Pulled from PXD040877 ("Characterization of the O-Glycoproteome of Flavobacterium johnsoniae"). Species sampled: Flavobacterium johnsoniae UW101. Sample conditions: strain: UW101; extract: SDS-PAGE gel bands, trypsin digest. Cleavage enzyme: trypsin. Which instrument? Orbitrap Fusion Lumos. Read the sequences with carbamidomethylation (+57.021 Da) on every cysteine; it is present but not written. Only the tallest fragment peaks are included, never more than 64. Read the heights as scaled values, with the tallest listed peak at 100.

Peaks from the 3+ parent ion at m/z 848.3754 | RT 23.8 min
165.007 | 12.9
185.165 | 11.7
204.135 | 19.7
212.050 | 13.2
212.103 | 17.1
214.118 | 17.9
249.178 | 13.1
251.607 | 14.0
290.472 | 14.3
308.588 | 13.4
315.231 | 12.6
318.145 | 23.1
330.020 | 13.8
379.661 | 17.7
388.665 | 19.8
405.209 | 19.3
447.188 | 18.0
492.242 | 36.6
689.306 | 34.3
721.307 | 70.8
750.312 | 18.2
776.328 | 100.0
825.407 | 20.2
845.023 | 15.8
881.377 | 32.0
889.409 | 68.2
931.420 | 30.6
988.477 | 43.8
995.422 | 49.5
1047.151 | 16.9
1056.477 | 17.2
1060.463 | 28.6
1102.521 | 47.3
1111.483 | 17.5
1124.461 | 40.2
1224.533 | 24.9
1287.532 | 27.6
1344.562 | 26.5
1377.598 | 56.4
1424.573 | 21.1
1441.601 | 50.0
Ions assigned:
204.135  y2
405.209  y5
492.242  y6
881.377  y9
995.422  y10
1124.461  y11
1287.532  y12
1344.562  y13
1441.601  y14
721.307  y14 2+
776.328  b7
388.665  b7 2+
889.409  b8
988.477  b9
1102.521  b10
750.312  y8-NH3
931.420  y10-CH4SO
1060.463  y11-CH4SO
1377.598  y14-CH4SO
1424.573  y14-NH3
689.306  y14-CH4SO 2+
379.661  b7-H2O 2+
825.407  b8-CH4SO
212.103  int NP
214.118  int VN
318.145  int PGY
447.188  int PGYE
Leading candidate: M(ox)KEDGQAIVNPGYENNQM(ox)SGGSGK
Confidence: 99%
Mods: oxidation on M1 and oxidation on M18
Theoretical neutral mass: 2542.1064 Da
Intensity explained: 82%
Cleavages seen: 12 of 23
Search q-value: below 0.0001
Taxon: Flavobacterium johnsoniae
Precursor neutral mass: 2542.104 Da